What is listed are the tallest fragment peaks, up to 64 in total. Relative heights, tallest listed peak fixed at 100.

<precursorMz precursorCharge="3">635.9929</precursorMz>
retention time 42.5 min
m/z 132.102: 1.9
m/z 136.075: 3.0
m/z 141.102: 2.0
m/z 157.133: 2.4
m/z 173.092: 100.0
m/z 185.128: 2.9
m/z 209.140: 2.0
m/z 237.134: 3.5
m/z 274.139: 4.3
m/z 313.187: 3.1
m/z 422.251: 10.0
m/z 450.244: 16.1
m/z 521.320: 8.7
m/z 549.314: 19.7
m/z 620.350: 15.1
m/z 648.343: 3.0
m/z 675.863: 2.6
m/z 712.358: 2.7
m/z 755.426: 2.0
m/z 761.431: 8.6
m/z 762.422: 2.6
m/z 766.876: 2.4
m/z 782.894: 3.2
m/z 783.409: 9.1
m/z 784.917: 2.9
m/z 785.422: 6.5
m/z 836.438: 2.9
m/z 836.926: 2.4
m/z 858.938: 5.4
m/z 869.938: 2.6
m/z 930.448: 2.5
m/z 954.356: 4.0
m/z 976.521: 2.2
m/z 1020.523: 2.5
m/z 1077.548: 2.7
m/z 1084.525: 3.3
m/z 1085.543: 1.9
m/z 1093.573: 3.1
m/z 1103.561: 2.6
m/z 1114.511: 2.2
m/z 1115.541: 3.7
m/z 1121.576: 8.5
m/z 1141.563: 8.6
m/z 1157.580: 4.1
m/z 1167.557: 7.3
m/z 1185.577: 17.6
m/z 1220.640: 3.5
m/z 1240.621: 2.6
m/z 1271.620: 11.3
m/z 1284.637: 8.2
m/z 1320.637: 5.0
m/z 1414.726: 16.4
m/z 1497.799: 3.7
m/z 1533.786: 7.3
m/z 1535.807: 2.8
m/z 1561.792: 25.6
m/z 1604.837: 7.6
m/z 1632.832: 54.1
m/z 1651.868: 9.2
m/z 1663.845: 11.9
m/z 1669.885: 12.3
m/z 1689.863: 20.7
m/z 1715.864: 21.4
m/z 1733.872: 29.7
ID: ALQHVAYM(ox)NTLRFATPG
Confidence in the match: high, 99%
Mods: oxidation on M8; Chemical formula: C85H132N24O24S; Monoisotopic mass: 1904.9567 Da; Precursor mass error: +0.1 ppm; Intensity explained: 67%; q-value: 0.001; Taxon: Homo sapiens; Order taken from the database: A1-L2, N9-T10, P16-G17
Peak labels:
ion	m/z
immonium Y	136.075
a2	157.133
y2	173.092
b2	185.128
int. HV-CO	209.140
int. HV	237.134
y3	274.139
b3	313.187
a4	422.251
b4	450.244
a5	521.320
b5	549.314
b6	620.350
y6	648.343
y7	761.431
b7	783.409
b8	930.448
y9	976.521
b11-H2O	1240.621
b12	1414.726
b13-CH4SO	1497.799
b13	1561.792
a14	1604.837
b14	1632.832
b15-CH4SO	1669.885
b15-H2O	1715.864
b15	1733.872

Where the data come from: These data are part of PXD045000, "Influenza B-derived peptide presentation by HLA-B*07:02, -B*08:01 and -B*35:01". The sample was sourced from Homo sapiens. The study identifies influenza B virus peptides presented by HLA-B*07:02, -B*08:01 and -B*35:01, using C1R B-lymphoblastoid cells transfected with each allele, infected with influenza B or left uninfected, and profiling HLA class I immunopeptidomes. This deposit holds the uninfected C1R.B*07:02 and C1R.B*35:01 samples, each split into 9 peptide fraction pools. The sample: strain: C1R.B*07:02; material: B-lymphoblastoid cells; genotype: transfected with HLA-B*07:02; treatment: uninfected; extract: HLA class I peptides immunopurified with W6/32 antibody; fraction: pool 3. Note that the peptides were measured with no protease digestion. These spectra were measured on Q Exactive.